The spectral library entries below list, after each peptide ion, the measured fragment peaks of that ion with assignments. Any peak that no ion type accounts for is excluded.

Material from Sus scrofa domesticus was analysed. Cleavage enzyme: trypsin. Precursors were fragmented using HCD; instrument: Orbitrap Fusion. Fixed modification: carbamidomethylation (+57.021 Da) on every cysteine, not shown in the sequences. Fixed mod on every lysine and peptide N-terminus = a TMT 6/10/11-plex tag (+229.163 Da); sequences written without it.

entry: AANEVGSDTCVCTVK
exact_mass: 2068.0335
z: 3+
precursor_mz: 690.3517
mz_array: [133.043, 217.081, 230.170, 262.085, 301.207, 372.244, 376.275, 475.344, 486.286, 576.391, 587.334, 615.329, 686.402, 714.397, 736.421, 771.418, 835.489, 858.450, 973.476, 995.519, 1056.512, 1074.524, 1234.555]
intensity_array: [18.2, 6.5, 38.2, 8.7, 6.9, 8.3, 100.0, 49.3, 13.8, 51.0, 13.1, 92.1, 8.7, 64.2, 79.2, 32.2, 24.0, 18.3, 33.9, 7.8, 10.4, 10.9, 8.6]
ion: ["immonium C(cam)", "int(DT)", "cleaved tag", "int(TC)", "b(1)", "b(2)", "y(1)", "y(2)", "b(3)", "y(3)", "a(4)", "b(4)", "a(5)", "b(5)", "y(4)", "b(6)", "y(5)", "b(7)", "b(8)", "y(6)", "b(9)-H2O", "b(9)", "b(10)"]
How sure: near certain

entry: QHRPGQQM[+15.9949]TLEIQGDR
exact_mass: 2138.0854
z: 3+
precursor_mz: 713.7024
mz_array: [175.118, 230.170, 326.198, 358.228, 458.750, 495.287, 531.293, 588.309, 634.362, 692.369, 692.703, 717.351, 776.396, 776.900, 830.434, 931.486, 1014.526]
intensity_array: [20.5, 10.0, 3.2, 5.6, 4.3, 3.8, 4.3, 8.0, 6.6, 56.5, 100.0, 5.3, 4.9, 5.1, 10.9, 5.3, 4.7]
ion: ["y(1)", "cleaved tag", "b(3)(2+)", "b(1)", "b(6)-NH3(2+)", "b(2)", "b(7)(2+)", "y(5)", "b(3)-NH3", "p-CH4SO(3+)", "p-CH4SO(3+) isotope", "y(6)", "b(11)(2+)", "b(11)(2+) isotope", "y(7)", "y(8)", "y(9)-CH4SO"]
How sure: near certain